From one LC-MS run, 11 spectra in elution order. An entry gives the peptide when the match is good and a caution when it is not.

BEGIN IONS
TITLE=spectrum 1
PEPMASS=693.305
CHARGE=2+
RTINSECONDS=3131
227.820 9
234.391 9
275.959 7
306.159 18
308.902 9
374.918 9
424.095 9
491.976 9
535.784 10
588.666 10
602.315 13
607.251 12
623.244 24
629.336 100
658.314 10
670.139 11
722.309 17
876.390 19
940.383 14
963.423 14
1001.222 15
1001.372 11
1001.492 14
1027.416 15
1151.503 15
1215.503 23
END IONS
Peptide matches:
1) VASTSSMVGEDM(ox)R (65%)
2) VASTSSM(ox)VGEDMR (25%)
The doubt is over which residue is modified.
Ion assignments, assuming the first: 623.244: y(5); 1215.503: y(11); 876.390: y(8)-CH4SO; 722.309: y(6); 1151.503: y(11)-CH4SO; 1027.416: y(9); 940.383: y(8); 963.423: y(9)-CH4SO; 658.314: y(6)-CH4SO

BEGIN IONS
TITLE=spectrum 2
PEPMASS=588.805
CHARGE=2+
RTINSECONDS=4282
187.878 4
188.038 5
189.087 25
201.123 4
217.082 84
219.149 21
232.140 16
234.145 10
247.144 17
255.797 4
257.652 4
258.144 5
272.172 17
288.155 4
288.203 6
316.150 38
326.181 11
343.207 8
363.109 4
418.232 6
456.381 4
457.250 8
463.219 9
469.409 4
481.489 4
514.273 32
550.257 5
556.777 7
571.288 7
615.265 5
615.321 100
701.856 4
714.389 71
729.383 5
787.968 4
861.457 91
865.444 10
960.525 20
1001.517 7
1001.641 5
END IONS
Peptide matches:
1) SEVFVTGNPAR (99%)
Ion assignments: 615.321: y(6); 861.457: y(8); 217.082: b(2); 714.389: y(7); 316.150: b(3); 514.273: y(5); 189.087: a(2); 219.149: int. VF-CO; 960.525: y(9); 247.144: int. VF; 326.181: y(3)-NH3; 463.219: b(4); 343.207: y(3); 457.250: y(4); 258.144: int. VTG; 201.123: int. VT; 288.155: a(3)

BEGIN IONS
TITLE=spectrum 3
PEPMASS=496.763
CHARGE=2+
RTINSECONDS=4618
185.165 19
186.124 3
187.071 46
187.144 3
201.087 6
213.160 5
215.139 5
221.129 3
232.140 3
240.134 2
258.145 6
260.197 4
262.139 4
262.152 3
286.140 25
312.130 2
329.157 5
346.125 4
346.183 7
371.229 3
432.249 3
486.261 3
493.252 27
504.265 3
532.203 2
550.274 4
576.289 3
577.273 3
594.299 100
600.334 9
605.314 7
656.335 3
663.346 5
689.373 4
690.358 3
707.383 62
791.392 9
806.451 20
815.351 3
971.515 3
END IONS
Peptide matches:
1) GEVITFNGR (99%)
Ion assignments: 594.299: y(5); 707.383: y(6); 187.071: b(2); 493.252: y(4); 286.140: b(3); 806.451: y(7); 185.165: int. VI-CO; 346.183: y(3); 258.145: a(3); 215.139: int. IT; 329.157: y(3)-NH3; 213.160: int. VI; 689.373: y(6)-H2O; 577.273: y(5)-NH3; 187.144: int. IT-CO; 232.140: y(2); 576.289: y(5)-H2O; 690.358: y(6)-NH3

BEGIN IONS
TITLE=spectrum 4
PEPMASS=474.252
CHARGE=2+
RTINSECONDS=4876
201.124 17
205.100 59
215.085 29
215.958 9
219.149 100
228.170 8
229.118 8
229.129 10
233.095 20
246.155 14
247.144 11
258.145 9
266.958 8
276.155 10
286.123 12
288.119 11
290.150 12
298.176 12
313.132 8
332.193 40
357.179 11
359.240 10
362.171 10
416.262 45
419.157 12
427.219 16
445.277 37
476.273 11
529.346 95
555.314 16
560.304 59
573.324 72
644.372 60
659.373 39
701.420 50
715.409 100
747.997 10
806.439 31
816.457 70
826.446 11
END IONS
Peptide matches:
1) MTADLGIAR (99%)
Ion assignments: 715.409: y(7); 529.346: y(5); 816.457: y(8); 644.372: y(6); 205.100: a(2); 416.262: y(4); 215.085: b(2)-H2O; 233.095: b(2); 201.124: int. DL-CO; 246.155: y(2); 286.123: b(3)-H2O; 419.157: b(4); 288.119: int. TAD; 357.179: int. ADLG; 359.240: y(3); 229.129: y(2)-NH3; 229.118: int. DL
Apparently also in the isolation window: AAFVDIGQK, charge 2, m/z 474.76; its peaks: 290.150: b(3); 332.193: y(3); 445.277: y(4); 560.304: y(5); 659.373: y(6); 806.439: y(7)

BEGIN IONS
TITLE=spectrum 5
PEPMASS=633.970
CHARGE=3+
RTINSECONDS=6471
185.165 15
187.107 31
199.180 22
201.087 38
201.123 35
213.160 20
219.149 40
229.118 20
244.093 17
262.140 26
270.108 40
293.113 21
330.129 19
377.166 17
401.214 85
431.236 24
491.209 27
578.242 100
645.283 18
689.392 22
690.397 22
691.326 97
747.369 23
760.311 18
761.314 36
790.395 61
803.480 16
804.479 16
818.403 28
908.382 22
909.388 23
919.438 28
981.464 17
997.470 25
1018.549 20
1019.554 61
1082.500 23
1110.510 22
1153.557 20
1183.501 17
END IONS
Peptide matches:
1) FKEVNEAYEVLSNDDK (99%)
Ion assignments: 578.242: y(5); 691.326: y(6); 790.395: y(7); 919.438: y(8); 818.403: b(7); 491.209: y(4); 262.140: y(2); 747.369: b(6); 1082.500: y(9); 1110.510: b(9); 981.464: b(8); 377.166: y(3)

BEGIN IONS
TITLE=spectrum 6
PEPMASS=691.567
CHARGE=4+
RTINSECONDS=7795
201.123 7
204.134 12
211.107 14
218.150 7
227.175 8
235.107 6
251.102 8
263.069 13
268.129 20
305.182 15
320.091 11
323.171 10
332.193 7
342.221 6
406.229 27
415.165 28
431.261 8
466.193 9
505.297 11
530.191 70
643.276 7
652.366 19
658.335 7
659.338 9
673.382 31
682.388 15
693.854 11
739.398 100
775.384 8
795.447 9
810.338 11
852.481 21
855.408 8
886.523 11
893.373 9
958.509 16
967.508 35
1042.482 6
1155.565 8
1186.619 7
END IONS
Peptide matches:
1) AAEQHSADTTSDYAEDIYNHLVQGK (90%)
Ion assignments: 958.509: y(8); 204.134: y(2); 693.854: y(12)(2+); 810.338: b(8); 893.373: b(9)-H2O; 795.447: y(7); 431.261: y(4); 775.384: y(13)(2+); 332.193: y(3); 658.335: y(11)(2+); 1186.619: y(10)

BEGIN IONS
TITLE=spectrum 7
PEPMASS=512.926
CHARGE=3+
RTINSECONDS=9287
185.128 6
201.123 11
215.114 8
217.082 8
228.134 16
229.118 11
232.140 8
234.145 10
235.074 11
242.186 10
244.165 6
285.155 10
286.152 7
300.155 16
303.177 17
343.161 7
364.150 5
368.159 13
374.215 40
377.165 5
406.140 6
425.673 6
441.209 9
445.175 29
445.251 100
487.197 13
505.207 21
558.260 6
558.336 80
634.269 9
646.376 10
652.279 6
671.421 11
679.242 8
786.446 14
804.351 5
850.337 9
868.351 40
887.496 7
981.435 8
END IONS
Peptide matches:
1) SM(ox)PMTDIVDLALKS (75%)
2) SMPM(ox)TDIVDLALKS (15%)
The doubt is over which residue is modified.
Ion assignments, assuming the first: 201.123: y(4)-NH3(2+); 235.074: b(2); 646.376: y(6); 234.145: y(2); 679.242: b(6)

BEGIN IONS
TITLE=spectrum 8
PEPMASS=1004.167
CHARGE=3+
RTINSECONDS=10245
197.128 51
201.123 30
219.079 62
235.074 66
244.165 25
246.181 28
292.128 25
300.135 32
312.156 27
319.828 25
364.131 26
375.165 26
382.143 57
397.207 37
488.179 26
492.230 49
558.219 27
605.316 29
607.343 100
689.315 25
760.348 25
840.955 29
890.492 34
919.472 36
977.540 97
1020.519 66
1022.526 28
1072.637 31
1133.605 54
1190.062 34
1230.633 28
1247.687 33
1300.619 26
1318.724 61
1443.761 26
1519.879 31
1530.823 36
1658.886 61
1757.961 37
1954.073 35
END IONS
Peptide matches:
1) M(ox)SFGIQDFDPVVQAEINRPQSFELVK (90%)
Ion assignments: 977.540: y(17)(2+); 235.074: b(2); 1658.886: y(14); 382.143: b(3); 1757.961: y(15); 1530.823: y(13); 1954.073: y(17); 246.181: y(2); 312.156: int. DPV; 375.165: b(4)-CH4SO; 364.131: b(3)-H2O; 292.128: int. SFG
Apparently also in the isolation window: AM(ox)LEDIAILTGGTVISEEK, charge 2, m/z 1003.52; its peaks: 219.079: b(2); 492.230: y(4); 605.316: y(5); 689.315: b(6); 919.472: y(9); 1020.519: y(10); 1133.605: y(11)

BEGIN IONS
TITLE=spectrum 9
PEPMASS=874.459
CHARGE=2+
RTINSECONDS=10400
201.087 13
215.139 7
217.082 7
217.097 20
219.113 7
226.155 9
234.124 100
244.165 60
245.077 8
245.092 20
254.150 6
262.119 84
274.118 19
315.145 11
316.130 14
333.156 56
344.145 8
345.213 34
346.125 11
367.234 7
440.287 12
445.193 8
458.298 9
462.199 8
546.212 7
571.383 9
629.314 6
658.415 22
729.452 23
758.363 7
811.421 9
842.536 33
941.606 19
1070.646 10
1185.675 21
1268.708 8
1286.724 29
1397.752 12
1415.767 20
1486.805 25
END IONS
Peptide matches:
1) NFAETDEVLASILTPK (99%)
Ion assignments: 234.124: a(2); 262.119: b(2); 244.165: y(2); 333.156: b(3); 345.213: y(3); 842.536: y(8); 1286.724: y(12); 1486.805: y(14); 729.452: y(7); 658.415: y(6); 1185.675: y(11); 245.092: b(2)-NH3; 1415.767: y(13); 941.606: y(9); 316.130: b(3)-NH3; 201.087: int. AE; 440.287: y(4)-H2O; 1397.752: y(13)-H2O; 315.145: b(3)-H2O; 346.125: int. ETD; 1070.646: y(10); 458.298: y(4); 226.155: y(2)-H2O; 571.383: y(5); 462.199: b(4); 344.145: int. DEV; 245.077: int. DE; 445.193: int. TDEV; 1268.708: y(12)-H2O; 219.113: int. FA; 217.082: int. TD; 215.139: int. LT

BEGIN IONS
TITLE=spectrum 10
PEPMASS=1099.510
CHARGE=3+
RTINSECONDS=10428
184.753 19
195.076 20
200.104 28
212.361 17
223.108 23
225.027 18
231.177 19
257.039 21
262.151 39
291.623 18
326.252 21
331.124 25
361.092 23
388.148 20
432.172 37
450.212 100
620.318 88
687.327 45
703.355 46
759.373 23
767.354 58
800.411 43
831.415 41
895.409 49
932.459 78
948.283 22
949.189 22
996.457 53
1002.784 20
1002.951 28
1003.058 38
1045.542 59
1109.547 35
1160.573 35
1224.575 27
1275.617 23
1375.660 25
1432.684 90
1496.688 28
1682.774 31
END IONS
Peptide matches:
1) AAITSDQIAQAADFFSYGTNDLTQM(ox)GLGMSR (90%)
Ion assignments: 450.212: y(4); 1432.684: y(14)-CH4SO; 620.318: y(6); 932.459: y(9)-CH4SO; 1045.542: y(10)-CH4SO; 767.354: y(7); 996.457: y(9); 895.409: y(8); 703.355: y(7)-CH4SO; 687.327: b(7); 800.411: b(8); 831.415: y(8)-CH4SO; 262.151: y(2); 432.172: int. TSDQ; 1109.547: y(10); 1160.573: y(11)-CH4SO; 1682.774: y(16)-CH4SO; 1496.688: y(14); 1224.575: y(11); 331.124: int. SDQ; 1375.660: y(13)-CH4SO; 388.148: int. GTND

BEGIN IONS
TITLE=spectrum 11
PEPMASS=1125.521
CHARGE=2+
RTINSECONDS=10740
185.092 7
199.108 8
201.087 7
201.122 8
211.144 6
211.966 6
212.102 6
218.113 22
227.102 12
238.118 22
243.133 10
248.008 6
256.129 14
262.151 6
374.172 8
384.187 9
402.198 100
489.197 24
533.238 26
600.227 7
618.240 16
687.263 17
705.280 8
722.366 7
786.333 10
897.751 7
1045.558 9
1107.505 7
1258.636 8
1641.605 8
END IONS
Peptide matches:
1) ESLPEFDESVWLEGVMPSAQ (60%)
Ion assignments: 402.198: y(4); 533.238: y(5); 489.197: int. PEFD; 238.118: int. PSA-H2O; 218.113: y(2); 618.240: int. PEFDE; 256.129: int. PSA; 384.187: y(4)-H2O; 374.172: int. PEF; 201.087: y(2)-NH3

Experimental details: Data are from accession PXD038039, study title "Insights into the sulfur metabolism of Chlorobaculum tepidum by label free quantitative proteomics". The biological source of the sample is Chlorobaculum tepidum TLS. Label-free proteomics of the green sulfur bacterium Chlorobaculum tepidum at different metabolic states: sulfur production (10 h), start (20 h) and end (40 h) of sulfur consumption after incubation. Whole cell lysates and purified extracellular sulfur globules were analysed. The sample: material: whole cell lysate; time: 20 hours post incubation. For digestion, trypsin was used. Fragmentation type: HCD.